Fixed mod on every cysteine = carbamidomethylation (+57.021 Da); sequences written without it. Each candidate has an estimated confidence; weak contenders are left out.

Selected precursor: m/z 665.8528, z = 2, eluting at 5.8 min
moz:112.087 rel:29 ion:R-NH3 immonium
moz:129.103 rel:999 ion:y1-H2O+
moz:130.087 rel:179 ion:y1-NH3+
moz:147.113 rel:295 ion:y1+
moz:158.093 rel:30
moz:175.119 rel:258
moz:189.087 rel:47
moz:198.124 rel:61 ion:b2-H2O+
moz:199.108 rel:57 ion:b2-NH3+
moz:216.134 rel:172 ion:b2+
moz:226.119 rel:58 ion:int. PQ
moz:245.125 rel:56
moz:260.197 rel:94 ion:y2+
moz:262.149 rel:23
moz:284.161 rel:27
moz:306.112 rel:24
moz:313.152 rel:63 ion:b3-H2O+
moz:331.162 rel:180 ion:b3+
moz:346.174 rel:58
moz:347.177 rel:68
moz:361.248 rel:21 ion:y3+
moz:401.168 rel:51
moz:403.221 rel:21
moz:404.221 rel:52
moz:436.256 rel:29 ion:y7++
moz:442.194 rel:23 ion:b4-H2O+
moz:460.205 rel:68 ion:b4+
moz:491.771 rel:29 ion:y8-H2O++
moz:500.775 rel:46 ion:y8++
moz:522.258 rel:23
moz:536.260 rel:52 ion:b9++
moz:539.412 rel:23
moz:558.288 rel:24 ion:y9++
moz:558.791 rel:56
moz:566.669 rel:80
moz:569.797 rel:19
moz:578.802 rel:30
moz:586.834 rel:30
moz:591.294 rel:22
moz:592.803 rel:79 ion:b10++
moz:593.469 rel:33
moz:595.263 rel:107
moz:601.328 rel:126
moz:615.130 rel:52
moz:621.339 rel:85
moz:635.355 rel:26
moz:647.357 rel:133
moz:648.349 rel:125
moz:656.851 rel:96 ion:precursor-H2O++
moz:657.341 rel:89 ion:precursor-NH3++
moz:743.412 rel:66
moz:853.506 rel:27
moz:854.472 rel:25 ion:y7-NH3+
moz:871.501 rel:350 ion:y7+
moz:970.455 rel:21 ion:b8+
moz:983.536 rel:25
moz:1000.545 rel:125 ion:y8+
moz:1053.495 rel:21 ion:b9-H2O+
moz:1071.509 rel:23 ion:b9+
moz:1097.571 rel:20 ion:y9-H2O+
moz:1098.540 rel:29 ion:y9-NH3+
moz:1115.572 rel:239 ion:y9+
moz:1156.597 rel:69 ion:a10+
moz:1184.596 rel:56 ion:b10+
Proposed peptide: SKDEPQRETLK, probability 99%
Modifications: none
Theoretical neutral mass: 1329.6888 Da
Mass error: +1.7 ppm
Explained intensity: 67%
Cleavages seen: 6 of 10
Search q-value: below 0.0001
Source protein: CD9 antigen (Cd9, P40240)
Taxon: Mus musculus
Neutral mass: 1329.691 Da
Order taken from the database: S1-K2, P5-E8

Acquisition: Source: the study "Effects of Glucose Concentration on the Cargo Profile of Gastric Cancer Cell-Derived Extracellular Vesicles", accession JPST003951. The biological material was derived from Mus musculus. Recorded for this sample: strain: GAN-KP gastric cancer cells; material: extracellular vesicles from conditioned medium. The protease here was trypsin. Mass spectrometer used: Q Exactive.